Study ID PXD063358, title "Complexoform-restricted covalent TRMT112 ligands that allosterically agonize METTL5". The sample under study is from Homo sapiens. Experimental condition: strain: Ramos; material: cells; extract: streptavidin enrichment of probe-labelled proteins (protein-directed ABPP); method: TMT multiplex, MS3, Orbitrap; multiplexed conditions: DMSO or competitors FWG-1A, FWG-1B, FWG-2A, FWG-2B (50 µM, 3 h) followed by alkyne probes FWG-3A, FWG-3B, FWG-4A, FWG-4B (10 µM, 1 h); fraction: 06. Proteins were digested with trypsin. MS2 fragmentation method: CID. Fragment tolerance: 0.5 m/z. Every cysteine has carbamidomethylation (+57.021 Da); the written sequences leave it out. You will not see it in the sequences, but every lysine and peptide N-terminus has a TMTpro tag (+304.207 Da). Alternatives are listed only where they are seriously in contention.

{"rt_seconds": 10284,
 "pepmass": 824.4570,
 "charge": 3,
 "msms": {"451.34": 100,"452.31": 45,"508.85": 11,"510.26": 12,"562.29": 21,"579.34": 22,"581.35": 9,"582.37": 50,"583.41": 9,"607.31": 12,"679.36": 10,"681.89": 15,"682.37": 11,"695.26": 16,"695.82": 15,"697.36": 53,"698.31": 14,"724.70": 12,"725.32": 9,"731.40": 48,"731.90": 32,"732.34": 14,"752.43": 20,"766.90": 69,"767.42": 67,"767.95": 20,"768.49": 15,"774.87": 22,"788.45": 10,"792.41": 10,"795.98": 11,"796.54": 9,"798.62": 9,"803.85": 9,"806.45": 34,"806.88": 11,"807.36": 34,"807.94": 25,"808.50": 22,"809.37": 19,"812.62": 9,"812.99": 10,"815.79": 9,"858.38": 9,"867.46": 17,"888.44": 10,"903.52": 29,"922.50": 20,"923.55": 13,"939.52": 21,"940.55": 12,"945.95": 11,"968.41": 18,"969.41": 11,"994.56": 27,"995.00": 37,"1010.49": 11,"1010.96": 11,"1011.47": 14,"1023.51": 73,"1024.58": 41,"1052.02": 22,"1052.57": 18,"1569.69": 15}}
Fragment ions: y1+ (451.34), y2+ (582.37), y2+ iso1 (583.41), y3-H2O+ (679.36), b9++ (681.89), y3+ (697.36), y3+ iso1 (698.31), b10++ (731.40), b11++ (766.90), b5+ (922.50), b5+ iso1 (923.55), y5+ (939.52), y5+ iso1 (940.55), b14++ or y14-H2O++ (945.95), y6+ (1010.49), b6+ (1023.51), b6+ iso1 (1024.58)
Sequences that fit: {"EEFVLTPIEVAIEDMK": 0.99}
Modified residues: only the fixed ones | Theoretical neutral mass: 2470.3526 Da | Mass error: -1.4 ppm | Matched intensity: 40% | Bond coverage: 8 of 15 | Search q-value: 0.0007 | From protein: Dedicator of cytokinesis protein 8 (DOCK8, Q8NF50) | Location: 1938-1953 | Residues the ladder does not order: E1-L5, P7-E9, I12-E13